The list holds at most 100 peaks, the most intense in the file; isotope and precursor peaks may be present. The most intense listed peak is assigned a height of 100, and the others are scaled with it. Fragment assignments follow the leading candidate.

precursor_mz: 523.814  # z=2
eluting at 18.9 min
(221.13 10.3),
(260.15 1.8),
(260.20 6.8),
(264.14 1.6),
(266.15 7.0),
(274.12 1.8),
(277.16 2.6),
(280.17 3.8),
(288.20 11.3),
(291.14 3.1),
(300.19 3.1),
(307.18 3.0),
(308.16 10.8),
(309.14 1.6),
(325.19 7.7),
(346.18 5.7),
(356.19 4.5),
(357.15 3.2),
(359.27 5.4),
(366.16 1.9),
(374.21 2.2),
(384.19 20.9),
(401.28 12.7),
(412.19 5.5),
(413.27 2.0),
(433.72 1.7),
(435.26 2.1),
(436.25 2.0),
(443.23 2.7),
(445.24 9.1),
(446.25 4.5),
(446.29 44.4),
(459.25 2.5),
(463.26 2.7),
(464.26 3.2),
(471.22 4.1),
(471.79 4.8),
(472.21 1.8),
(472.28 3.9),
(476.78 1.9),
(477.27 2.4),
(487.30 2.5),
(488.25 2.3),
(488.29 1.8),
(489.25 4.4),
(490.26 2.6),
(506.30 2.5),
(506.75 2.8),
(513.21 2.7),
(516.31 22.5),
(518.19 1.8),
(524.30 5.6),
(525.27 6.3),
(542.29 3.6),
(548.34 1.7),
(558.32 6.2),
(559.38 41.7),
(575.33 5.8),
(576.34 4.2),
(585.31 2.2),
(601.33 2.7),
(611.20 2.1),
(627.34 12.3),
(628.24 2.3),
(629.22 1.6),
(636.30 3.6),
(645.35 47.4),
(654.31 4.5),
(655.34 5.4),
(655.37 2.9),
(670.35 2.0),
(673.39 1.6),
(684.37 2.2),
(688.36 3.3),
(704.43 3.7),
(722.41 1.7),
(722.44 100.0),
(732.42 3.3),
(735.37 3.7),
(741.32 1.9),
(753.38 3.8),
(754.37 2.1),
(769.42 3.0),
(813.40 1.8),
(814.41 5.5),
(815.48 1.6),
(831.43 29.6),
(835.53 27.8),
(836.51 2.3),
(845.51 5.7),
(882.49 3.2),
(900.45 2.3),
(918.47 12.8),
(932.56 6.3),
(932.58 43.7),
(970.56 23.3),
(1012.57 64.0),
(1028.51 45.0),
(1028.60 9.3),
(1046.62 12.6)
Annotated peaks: 260.20 [y2 +IK], 359.27 [y3 +V], 446.29 [y4 +S], 559.38 [y5 +I], 722.44 [y6 +Y], 835.53 [y7 +L], 932.58 [y8 +P], 325.19 [b3 +NPL], 488.25 [b4 +Y], 601.33 [b5 +I], 688.36 [b6 +S], 704.43 [y6-H2O], 307.18 [b3-H2O], 308.16 [b3-NH3], 471.22 [b4-NH3], 670.35 [b6-H2O], 769.42 [b7-H2O], 882.49 [b8-H2O], 1046.62 [precursor], 300.19 [int. ISV], 374.21 [int. PLY], 413.27 [int. ISVI], 463.26 [int. YISV], 673.39 [int. PLYISV]
Best hit: NPLYISVIK
Match probability: 0.99
Modified residues: none
Molecular formula: C50H83N11O13
Explained intensity: 39%
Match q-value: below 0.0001
Observed mass: 1045.613 Da
Residues whose order the peaks leave open: I8-K9
Probable co-eluting peptide: QSWEDLIR [z=2] - 288.20 [y2], 401.28 [y3], 516.31 [y4], 645.35 [y5], 831.43 [y6], 918.47 [y7]

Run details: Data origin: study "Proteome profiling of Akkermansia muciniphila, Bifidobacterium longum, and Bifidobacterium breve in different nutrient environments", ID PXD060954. The biological material was derived from Akkermansia muciniphila ATCC BAA-835. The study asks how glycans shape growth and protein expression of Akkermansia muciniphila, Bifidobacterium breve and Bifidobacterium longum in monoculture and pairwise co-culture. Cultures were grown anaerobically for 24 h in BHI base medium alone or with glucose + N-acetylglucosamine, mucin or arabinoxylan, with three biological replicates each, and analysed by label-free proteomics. The sample: strain: ATCC BAA-835; treatment: monoculture; medium: BHI base medium; material: cell pellet; time: 24 h. The peptides come from proteins digested with trypsin. The instrument used was timsTOF Pro.